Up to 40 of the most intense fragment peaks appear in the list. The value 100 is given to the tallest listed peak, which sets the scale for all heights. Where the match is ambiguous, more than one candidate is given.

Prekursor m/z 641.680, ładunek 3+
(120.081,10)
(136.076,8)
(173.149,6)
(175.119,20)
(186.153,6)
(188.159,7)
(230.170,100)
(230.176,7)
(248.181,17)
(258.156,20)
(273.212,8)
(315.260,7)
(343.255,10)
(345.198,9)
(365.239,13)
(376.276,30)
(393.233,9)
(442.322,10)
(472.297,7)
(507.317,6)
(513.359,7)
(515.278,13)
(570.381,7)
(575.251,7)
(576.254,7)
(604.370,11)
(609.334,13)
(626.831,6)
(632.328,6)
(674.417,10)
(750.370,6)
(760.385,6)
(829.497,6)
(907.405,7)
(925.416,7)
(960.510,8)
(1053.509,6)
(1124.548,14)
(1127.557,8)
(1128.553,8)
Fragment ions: 376.276 y1+, 507.317 y2+, 604.370 y3+, 515.278 b3+, 230.170 tag ion
Best hit: [TMT6plex]-GNNLSTISDTSPMK[TMT6plex], 0.90
Theoretical neutral mass: 1922.0185 Da
Share of listed intensity explained: 34%
Bonds covered: 4 of 13
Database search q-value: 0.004
Precursor neutral mass: 1922.018 Da
Residues whose order the peaks leave open: G1-N3, L4-S11

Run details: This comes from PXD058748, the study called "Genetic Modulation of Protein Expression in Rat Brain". The sample was sourced from Rattus norvegicus. Sample details: material: whole brain. The proteins had been digested by trypsin. Data were collected with HCD fragmentation on Orbitrap Fusion.